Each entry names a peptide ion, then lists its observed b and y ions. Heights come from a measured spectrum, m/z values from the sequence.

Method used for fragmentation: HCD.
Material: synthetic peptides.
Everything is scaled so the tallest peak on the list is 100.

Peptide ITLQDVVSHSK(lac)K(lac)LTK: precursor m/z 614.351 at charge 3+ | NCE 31
* 813.957 : 100 (y13²⁺)
* 215.139 : 96 (b2)
* 864.481 : 72 (y14²⁺)
* 693.385 : 61 (y11²⁺)
* 757.415 : 56 (y12²⁺)
* 1072.600 : 49 (y8)
* 147.113 : 29 (y1)
* 848.509 : 26 (y6)
* 635.872 : 24 (y10²⁺)
* 1171.668 : 23 (y9)
* 586.338 : 21 (y9²⁺)
* 248.160 : 19 (y2)
* 985.568 : 14 (y7)
* 361.245 : 13 (y3)
* 536.803 : 12 (y8²⁺)
* 1385.763 : 9 (y11)
* 561.361 : 7 (y4)
* 493.287 : 7 (y7²⁺)
* 856.477 : 7 (b8)
* 797.446 : 5 (b13²⁺)
* 1270.737 : 5 (y10)
* 761.477 : 5 (y5)
* 740.904 : 4 (b12²⁺)
* 1480.801 : 3 (b12)
* 670.377 : 2 (b6)
* 497.272 : 1 (b9²⁺)
* 571.309 : 1 (b5)
* 769.445 : 1 (b7)
* 640.846 : 1 (b11²⁺)

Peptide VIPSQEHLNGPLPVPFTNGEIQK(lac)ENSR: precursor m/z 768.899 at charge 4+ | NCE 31
* 833.411 : 100 (y6)
* 213.160 : 92 (b2)
* 705.353 : 80 (y5)
* 505.237 : 62 (y4)
* 175.119 : 53 (y1)
* 376.194 : 48 (y3)
* 761.397 : 45 (y20³⁺)
* 946.495 : 43 (y7)
* 538.273 : 32 (y8²⁺)
* 538.280 : 32 (b10²⁺)
* 1132.559 : 30 (y9)
* 473.751 : 29 (y7²⁺)
* 262.151 : 27 (y2)
* 741.409 : 22 (b14²⁺)
* 1075.538 : 21 (y8)
* 1075.553 : 21 (b10)
* 525.303 : 15 (b5)
* 417.209 : 13 (y6²⁺)
* 894.450 : 12 (y15²⁺)
* 310.213 : 11 (b3)
* 416.206 : 10 (y10³⁺)
* 353.180 : 10 (y5²⁺)
* 586.807 : 10 (b11²⁺)
* 643.349 : 8 (b12²⁺)
* 674.329 : 7 (y11²⁺)
* 1481.811 : 7 (b14)
* 1018.532 : 6 (b9)
* 904.489 : 4 (b8)
* 1285.690 : 3 (b12)
* 566.783 : 3 (y9²⁺)
* 316.170 : 2 (y7³⁺)
* 654.346 : 2 (b6)
* 691.875 : 2 (b13²⁺)
* 1347.650 : 2 (y11)
* 1172.606 : 2 (b11)
* 253.122 : 1 (y4²⁺)
* 397.245 : 1 (b4)
* 791.405 : 1 (b7)

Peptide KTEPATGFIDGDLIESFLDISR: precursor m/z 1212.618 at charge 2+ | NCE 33
* 1364.706 : 100 (y12)
* 175.119 : 87 (y1)
* 375.235 : 74 (y3)
* 1479.733 : 71 (y13)
* 1192.657 : 69 (y10)
* 837.446 : 50 (y7)
* 1592.817 : 41 (y14)
* 1079.573 : 39 (y9)
* 1033.526 : 34 (y19²⁺)
* 359.193 : 29 (b3)
* 1796.906 : 28 (y16)
* 1060.531 : 25 (b10)
* 966.489 : 21 (y8)
* 262.151 : 21 (y2)
* 490.262 : 19 (y4)
* 1739.885 : 15 (y15)
* 527.282 : 14 (b5)
* 685.352 : 12 (b7)